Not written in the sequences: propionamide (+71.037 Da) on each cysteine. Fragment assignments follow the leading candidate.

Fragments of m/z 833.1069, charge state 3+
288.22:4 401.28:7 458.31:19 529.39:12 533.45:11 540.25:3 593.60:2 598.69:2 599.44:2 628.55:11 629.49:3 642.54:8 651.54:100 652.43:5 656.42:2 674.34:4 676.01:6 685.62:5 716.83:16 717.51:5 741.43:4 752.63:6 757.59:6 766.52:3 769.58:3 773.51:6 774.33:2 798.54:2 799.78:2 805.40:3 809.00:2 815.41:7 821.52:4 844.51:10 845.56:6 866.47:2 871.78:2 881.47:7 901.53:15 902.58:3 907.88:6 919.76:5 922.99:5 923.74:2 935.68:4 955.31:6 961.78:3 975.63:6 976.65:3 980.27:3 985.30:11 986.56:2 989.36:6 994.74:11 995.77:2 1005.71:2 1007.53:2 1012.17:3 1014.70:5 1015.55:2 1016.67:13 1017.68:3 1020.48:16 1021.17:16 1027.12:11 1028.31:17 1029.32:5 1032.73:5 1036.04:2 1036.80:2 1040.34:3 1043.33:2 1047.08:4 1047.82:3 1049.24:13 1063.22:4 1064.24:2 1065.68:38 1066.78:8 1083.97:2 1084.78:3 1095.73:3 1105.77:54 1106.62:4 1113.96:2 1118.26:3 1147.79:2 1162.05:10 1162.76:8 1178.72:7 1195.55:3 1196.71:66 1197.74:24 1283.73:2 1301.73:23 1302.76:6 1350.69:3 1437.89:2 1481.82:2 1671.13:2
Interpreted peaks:
y2 +LR: 288.22
y3 +I: 401.28
y4 +G: 458.31
y5 +A: 529.39
y6 +V: 628.55
y7 +E: 757.59
y8 +S: 844.51
y9 +G: 901.53
y10 +D: 1016.67
y13 +PGM: 1301.73
y13^2: 651.54
y14^2 +M: 716.83
y15^2 +A: 752.63
y18^2 +LDI: 922.99
y20^2 +II: 1036.04
b5: 540.25
b7 +IL: 766.52
b8 +D: 881.47
b9 +I: 994.74
b10 +A: 1065.68
b10^2: 533.45
b11 +M: 1196.71
b13 +PG: 1350.69
b13^2: 676.01
b14 +M: 1481.82
b14^2: 741.43
b18^2: 935.68
b19^2 +V: 985.30
b20^2 +A: 1020.48
b21^2 +G: 1049.24
b22^2 +I: 1105.77
b23^2 +L: 1162.05
y13-H2O: 1283.73
y20-H2O^2: 1027.12
b11-H2O: 1178.72
y6+i: 629.49
y8+i: 845.56
y9+i: 902.58
b9+i: 995.77
y10+i: 1017.68
b10+i: 1066.78
b11+i: 1197.74
y13+i: 1302.76
Suggested sequence: TPDLIILDIAMPGMDGSEVAGILR
Certainty: 0.99
Close rivals: none
Bond coverage: 19 of 23

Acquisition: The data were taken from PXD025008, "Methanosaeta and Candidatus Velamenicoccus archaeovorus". Conditions of this sample: run type: fraction series; organism: Methanosaeta and Candidatus Velamenicoccus archaeovorus (enrichment culture); material: cells; medium: methanogenic medium with limonene as carbon source; extract: 10 000 S pellet (10kS cells); fraction: gel slice 10. enzyme=trypsin. Fragment spectra were generated by CID and measured on LTQ Orbitrap Velos. Fragments were measured at unit resolution, so match them within 0.5 m/z.